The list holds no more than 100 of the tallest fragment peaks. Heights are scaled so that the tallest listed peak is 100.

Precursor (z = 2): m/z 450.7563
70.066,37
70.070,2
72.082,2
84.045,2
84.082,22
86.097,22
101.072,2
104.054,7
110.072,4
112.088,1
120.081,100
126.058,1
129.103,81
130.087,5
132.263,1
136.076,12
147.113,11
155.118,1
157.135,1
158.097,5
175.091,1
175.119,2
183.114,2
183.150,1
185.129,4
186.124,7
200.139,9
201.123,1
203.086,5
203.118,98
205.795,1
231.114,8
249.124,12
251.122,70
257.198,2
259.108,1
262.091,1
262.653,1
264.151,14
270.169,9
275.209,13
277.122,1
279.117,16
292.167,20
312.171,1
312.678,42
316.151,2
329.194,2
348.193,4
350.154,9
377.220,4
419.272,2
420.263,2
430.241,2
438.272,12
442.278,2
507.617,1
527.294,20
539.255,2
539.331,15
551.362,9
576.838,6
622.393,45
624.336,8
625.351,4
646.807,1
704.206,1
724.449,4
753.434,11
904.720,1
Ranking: {"FMALYKK": "99%"}
Elemental formula: C44H69N9O9S
Calculated monoisotopic mass: 899.4939 Da
Observed mass: 899.498 Da
Peak labels: immonium K-NH3 84.082, immonium L/I 86.097, immonium M 104.054, immonium F 120.081, y1-H2O 129.103, y1-NH3 130.087, immonium Y 136.076, y1 147.113, AL-CO internal 157.135, MA-CO internal 175.091, AL internal 185.129, MA internal 203.086, a2 251.122, y2-H2O 257.198, y2 275.209, b2 279.117, YK internal 292.167, ALY internal 348.193, b3 350.154, y6^2 377.220, y3-H2O 420.263, y3 438.272, y4 551.362, y5 622.393, y6 753.434

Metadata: In terms of species, the sample is from Homo sapiens. The sample: treatment: SP1 motif DNA; method: label-free; reduction/alkylation: DTT and iodoacetamide. The peptides result from digestion with trypsin. Fragmentation = HCD.